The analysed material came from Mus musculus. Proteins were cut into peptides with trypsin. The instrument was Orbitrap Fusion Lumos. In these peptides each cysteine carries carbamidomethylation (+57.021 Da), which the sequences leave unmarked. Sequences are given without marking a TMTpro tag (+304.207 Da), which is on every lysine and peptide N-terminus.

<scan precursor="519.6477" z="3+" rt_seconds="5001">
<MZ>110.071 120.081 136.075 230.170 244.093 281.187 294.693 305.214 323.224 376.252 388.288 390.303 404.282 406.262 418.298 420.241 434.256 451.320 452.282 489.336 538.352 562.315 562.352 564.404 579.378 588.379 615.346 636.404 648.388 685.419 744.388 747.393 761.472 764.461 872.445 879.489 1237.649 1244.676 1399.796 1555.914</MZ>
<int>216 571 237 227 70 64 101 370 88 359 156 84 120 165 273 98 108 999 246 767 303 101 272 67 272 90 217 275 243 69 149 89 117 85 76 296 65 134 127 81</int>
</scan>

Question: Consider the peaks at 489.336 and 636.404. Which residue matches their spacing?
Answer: A residue mass of 147.068, that of phenylalanine (F), matches the observed gap of 147.068.

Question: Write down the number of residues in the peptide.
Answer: Residues: 8.

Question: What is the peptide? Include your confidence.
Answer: ALFQDVQK (prob. 90%) / ELFQGVQK (prob. 5%)

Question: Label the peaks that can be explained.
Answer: 451.320 = y1; 489.336 = b2; 120.081 = immonium F; 305.214 = cleaved tag; 376.252 = b1; 879.489 = b5; 636.404 = b3; 579.378 = y2; 562.352 = y2-NH3; 764.461 = b4; 244.093 = int QD

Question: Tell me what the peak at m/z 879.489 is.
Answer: m/z 879.489 is labelled b5, which refers to the first 5 residues (ALFQD), charge 1+.

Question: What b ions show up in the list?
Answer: b1, b2, b3, b4 and b5.

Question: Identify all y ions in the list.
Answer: y1 and y2.

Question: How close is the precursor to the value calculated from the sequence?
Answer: That is an error of -0.4 ppm, since the calculated m/z is 519.6479.